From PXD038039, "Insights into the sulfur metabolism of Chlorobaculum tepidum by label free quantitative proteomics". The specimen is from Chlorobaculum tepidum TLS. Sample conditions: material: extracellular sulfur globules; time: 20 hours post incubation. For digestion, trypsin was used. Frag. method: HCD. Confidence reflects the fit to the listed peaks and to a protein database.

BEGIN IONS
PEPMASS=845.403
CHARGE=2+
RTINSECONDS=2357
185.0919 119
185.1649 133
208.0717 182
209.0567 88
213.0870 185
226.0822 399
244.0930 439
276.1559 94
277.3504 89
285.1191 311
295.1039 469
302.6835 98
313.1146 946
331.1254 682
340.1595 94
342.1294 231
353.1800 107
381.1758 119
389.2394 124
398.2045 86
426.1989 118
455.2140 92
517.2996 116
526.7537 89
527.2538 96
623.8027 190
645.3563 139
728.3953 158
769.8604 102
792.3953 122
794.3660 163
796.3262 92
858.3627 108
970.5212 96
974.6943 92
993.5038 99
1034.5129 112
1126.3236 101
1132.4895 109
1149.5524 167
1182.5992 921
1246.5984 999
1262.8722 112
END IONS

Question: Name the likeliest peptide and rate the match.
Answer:
  ENSLPDEIM(+15.99)QQIEK (confidence 99%)

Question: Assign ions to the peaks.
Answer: 1246.5984 -> y10; 313.1146 -> b3-H2O; 1182.5992 -> y10-CH4SO; 331.1254 -> b3; 244.0930 -> b2; 226.0822 -> b2-H2O; 342.1294 -> PDE internal; 623.8027 -> y10++; 213.0870 -> PD internal; 1149.5524 -> y9; 728.3953 -> y6-CH4SO; 645.3563 -> y5; 389.2394 -> y3; 792.3953 -> y6; 185.0919 -> PD-CO internal; 426.1989 -> b4-H2O; 517.2996 -> y4; 1034.5129 -> y8; 970.5212 -> y8-CH4SO; 276.1559 -> y2; 455.2140 -> LPDE internal

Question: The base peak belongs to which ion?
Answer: The peak at m/z 1246.5984 is assigned to y10, which represents the last 10 residues (PDEIMQQIEK), charge 1+.